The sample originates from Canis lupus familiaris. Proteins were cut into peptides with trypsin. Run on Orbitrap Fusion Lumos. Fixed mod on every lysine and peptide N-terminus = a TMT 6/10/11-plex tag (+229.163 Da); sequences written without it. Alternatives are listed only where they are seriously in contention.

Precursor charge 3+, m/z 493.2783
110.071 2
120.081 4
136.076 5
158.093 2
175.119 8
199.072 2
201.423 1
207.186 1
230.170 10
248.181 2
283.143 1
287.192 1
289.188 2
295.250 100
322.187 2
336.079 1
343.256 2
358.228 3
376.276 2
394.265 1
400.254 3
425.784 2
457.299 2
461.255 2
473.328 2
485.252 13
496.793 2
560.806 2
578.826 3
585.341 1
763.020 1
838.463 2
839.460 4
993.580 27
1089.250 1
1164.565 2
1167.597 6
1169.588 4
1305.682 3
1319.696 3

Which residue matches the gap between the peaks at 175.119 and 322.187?
A gap of 147.068 fits phenylalanine (F), residue mass 147.068.

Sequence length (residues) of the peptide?
It has 7 residues.

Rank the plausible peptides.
{"QKYDYFR": "probable, 90%"}

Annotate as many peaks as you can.
175.119 (y1); 322.187 (y2); 485.252 (y3); 560.806 (y6²⁺); 358.228 (b1); 993.580 (b4); 578.826 (b5²⁺); 158.093 (y1-NH3); 120.081 (imm F); 136.076 (imm Y); 230.170 (cleaved tag)

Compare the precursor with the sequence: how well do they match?
The m/z calculates to 493.2783, so the error is 0.0 ppm.

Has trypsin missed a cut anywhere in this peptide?
The chain stayed uncut after K2, which makes 1.

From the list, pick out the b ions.
b1, b4 and b5.

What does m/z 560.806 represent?
Ion: y6²⁺. m/z: 560.806. Corresponds to the last 6 residues (KYDYFR), charge 2+.